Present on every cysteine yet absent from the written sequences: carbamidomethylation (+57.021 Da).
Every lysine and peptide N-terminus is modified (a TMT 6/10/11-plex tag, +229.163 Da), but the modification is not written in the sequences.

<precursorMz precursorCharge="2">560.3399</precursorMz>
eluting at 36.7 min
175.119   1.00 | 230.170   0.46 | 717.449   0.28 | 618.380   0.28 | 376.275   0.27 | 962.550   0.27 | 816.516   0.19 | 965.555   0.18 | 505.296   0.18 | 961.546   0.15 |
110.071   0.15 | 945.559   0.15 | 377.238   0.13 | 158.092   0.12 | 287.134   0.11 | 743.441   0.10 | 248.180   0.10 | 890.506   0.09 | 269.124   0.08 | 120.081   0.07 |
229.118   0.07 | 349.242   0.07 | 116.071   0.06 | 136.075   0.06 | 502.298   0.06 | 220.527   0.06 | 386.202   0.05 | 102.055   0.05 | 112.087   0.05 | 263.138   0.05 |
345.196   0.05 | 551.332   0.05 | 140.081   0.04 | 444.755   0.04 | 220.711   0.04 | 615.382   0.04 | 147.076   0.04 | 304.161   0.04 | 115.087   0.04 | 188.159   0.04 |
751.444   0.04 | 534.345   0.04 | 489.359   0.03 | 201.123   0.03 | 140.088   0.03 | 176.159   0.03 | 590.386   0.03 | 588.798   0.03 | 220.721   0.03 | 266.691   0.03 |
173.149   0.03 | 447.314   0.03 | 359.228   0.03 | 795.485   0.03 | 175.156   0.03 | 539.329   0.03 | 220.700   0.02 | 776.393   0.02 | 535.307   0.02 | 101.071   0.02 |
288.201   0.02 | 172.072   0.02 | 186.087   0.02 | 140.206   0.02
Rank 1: FQIVVER (confident)
PTMs: only the fixed ones
Calculated mass: 1118.6651 Da
Precursor mass error: +0.1 ppm
Bond coverage: 6 of 6
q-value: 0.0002
Measured neutral mass: 1118.665 Da
Order not shown by the fragments: none
Ion assignments:
  101.07 imm. Q
  102.06 imm. E
  112.09 imm. R-17
  120.08 imm. F
  158.09 y1-17
  175.12 y1
  201.12 VE-28 internal
  229.12 VE internal
  230.17 cleaved tag
  287.13 y2-17
  304.16 y2
  349.24 a1
  377.24 b1
  386.20 y3-17
  502.30 y4
  505.30 b2
  551.33 parent-18^2
  590.39 a3
  615.38 y5
  618.38 b3
  717.45 b4
  743.44 y6
  816.52 b5
  945.56 b6

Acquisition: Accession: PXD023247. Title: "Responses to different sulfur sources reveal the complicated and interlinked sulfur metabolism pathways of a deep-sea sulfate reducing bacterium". The sample originates from Oceanidesulfovibrio marinus. Proteolysis was carried out with trypsin. Instrument and fragmentation method: Q Exactive Plus, HCD.